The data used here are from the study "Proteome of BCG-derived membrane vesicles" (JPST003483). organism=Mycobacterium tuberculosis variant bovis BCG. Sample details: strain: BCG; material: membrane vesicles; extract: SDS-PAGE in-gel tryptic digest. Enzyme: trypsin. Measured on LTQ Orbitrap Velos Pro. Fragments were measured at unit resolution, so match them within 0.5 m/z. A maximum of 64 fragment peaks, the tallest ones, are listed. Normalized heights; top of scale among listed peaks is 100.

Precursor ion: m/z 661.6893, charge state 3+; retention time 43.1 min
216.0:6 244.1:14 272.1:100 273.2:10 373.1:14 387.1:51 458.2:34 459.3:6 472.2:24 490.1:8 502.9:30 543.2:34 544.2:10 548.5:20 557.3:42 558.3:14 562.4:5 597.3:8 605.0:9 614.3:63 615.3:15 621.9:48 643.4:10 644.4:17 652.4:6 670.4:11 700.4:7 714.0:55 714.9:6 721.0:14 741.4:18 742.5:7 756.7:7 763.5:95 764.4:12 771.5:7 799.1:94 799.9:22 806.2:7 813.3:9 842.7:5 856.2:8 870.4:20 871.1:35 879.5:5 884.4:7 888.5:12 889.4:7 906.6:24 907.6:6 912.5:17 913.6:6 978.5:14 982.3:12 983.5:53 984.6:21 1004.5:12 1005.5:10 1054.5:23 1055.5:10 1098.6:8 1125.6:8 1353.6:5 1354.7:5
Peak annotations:
272.1 y2
763.5 b15++
799.1 b16++
614.3 b6
714.0 b14++
387.1 y3
621.9 b12++
557.3 y5
543.2 b5
458.2 y4
472.2 b4
548.5 b11++
870.4 y17++
741.4 y7
615.3 b6 isotope
721.0 y14++
244.1 b2
558.3 y5 isotope
373.1 b3
888.5 y8
670.4 y6
544.2 b5 isotope
597.3 b6-NH3
742.5 y7 isotope
756.7 y15++
806.2 y16++
889.4 y8 isotope
216.0 a2
652.4 y6-H2O
459.3 y4 isotope
Matches: {"(cam)-SVEVAAPAAELFAIVADPR": "70%", "another sequence or form": "30%"}